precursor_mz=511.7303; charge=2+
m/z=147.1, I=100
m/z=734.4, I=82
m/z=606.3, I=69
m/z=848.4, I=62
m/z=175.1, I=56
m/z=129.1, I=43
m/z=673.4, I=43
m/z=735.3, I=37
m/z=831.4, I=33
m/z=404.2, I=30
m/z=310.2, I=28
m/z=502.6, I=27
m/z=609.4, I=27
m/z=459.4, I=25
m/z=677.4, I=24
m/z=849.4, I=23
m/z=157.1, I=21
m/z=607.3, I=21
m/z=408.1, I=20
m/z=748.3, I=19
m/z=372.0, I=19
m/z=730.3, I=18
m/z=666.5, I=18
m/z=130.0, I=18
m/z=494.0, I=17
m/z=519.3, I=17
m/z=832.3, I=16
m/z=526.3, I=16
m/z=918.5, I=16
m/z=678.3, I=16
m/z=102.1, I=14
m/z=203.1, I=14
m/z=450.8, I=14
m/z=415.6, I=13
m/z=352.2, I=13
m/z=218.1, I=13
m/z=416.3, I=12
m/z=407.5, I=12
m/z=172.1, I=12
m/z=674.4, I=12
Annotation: y2 at 218.1, y3 at 404.2, y4 at 519.3, y5 at 606.3, y6 at 677.4, y7 at 734.4, y8 at 848.4, b2 at 175.1, y1-H2O at 129.1, b2-H2O at 157.1, a2 or y1 at 147.1, precursor-H2O^2 at 502.6, y5 isotope at 607.3, y7 isotope at 735.3, y8 isotope at 849.4
Peptide matches:
  SSNGASDWAK	99%
Modifications: none
Mass error: -0.4 ppm
Matched intensity: 57%
Protein match: Endoglucanase F (celCCF, P37698)
Protein's organism: Ruminiclostridium cellulolyticum
Measured neutral mass: 1021.446 Da
Stretches of unproven order: A9-K10

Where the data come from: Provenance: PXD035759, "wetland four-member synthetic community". Recorded for this sample: organism: Ruminiclostridium cellulolyticum + Desulfovibrio vulgaris + Methanospirillum hungatei + Methanosaeta concilii; strain: H10 + Hildenborough + JF-1 + GP6; material: cells (quad-culture cell pellet); medium: modified VM medium with 10 g/L cellulose. The peptides come from proteins digested with trypsin. Setup: LTQ Orbitrap Elite, HCD. Low-resolution MS/MS; allow 0.5 m/z on fragment masses.